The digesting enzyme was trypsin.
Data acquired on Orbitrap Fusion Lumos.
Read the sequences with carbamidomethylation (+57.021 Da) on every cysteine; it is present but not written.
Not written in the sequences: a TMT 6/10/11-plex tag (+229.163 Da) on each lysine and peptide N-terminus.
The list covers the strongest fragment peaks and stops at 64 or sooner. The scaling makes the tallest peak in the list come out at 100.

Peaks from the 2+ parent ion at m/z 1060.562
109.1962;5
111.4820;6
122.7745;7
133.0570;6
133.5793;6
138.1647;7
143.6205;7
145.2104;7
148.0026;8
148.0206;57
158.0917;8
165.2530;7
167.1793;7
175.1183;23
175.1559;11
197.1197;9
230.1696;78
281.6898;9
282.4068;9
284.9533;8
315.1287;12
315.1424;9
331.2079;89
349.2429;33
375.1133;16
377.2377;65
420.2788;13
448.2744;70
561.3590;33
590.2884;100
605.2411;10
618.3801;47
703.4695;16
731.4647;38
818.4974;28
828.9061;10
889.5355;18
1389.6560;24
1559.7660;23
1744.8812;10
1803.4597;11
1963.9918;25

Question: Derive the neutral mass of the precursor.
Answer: Evaluating 2 × (m/z − 1.00728) gives 2119.109 Da.

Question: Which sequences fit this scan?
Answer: FALGISAINEAVDSGDVGR
Probability correct: 0.99
Competing matches: nothing close

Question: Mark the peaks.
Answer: {"y1": 175.1183, "y3": 331.2079, "y6": 590.2884, "y14": 1389.6560, "y16": 1559.7660, "b1": 377.2377, "b2": 448.2744, "b3": 561.3590, "b4": 618.3801, "b5": 731.4647, "b6": 818.4974, "b7": 889.5355, "y1-NH3": 158.0917, "a1": 349.2429, "a2": 420.2788, "a5": 703.4695, "internal-NEA": 315.1287, "internal-DSGD": 375.1133, "tag ion": 230.1696}

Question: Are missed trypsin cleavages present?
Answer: It has none.

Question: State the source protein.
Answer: Ras GTPase-activating-like protein IQGAP1 (Iqgap1, Q9JKF1), residues 623 to 641.

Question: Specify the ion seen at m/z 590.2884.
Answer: mz=590.2884; ion=y6; description=the last 6 residues (SGDVGR), charge 1+